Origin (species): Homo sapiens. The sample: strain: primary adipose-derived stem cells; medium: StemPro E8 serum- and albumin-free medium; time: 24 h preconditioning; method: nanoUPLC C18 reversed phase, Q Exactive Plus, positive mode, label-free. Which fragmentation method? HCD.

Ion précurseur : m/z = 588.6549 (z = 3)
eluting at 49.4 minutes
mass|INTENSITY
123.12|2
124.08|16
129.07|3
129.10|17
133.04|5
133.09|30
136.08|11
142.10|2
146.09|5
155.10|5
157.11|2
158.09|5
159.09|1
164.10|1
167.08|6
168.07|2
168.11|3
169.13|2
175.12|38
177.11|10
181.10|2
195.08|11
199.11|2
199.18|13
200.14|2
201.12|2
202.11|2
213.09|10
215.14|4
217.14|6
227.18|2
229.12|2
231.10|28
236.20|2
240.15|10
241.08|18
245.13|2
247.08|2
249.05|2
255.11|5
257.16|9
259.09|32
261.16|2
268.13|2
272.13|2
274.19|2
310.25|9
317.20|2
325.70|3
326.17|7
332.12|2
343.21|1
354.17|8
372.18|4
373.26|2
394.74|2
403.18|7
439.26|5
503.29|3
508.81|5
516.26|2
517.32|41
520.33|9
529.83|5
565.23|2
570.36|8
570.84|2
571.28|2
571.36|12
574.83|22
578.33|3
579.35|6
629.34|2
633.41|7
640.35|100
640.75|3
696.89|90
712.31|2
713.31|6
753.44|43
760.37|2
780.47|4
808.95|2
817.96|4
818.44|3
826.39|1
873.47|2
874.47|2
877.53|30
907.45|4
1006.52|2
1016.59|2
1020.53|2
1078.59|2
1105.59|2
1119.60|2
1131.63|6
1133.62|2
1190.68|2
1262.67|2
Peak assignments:
mz,ion
175.12,y_1 +R
274.19,y_2 +V
373.26,y_3 +V
520.33,y_4 +F
633.41,y_5 +L
317.20,y_5²⁺
780.47,y_6 +F
877.53,y_7 +P
517.32,y_8²⁺ +R
574.83,y_9²⁺ +D
640.35,y_10²⁺ +M
696.89,y_11²⁺ +I
753.44,y_12²⁺ +I
817.96,y_13²⁺ +E
259.09,b_2 +EE
372.18,b_3 +I
157.11,y_1-H2O
158.09,y_1-NH3
257.16,y_2-NH3
1016.59,y_8-NH3
508.81,y_8-NH3²⁺
1131.63,y_9-NH3
1262.67,y_10-NH3
808.95,y_13-H2O²⁺
241.08,b_2-H2O
354.17,b_3-H2O
231.10,a_2
199.18,II-CO internal
217.14,IM-CO internal
227.18,II internal
245.13,IM internal
247.08,MD internal
261.16,FL internal
272.13,DR internal
403.18,MDR internal
516.26,IMDR internal
Best match: EEIIMDRPFLFVVR
P(correct): 99%
Mods: none
Chemical formula: C82H130N20O21S
Monoisotopic mass: 1762.9440 Da
Explained intensity: 66%
Bond coverage: 13 of 13
Source protein: Plasminogen activator inhibitor 1 (SERPINE1, P05121)
Residues the ladder does not order: none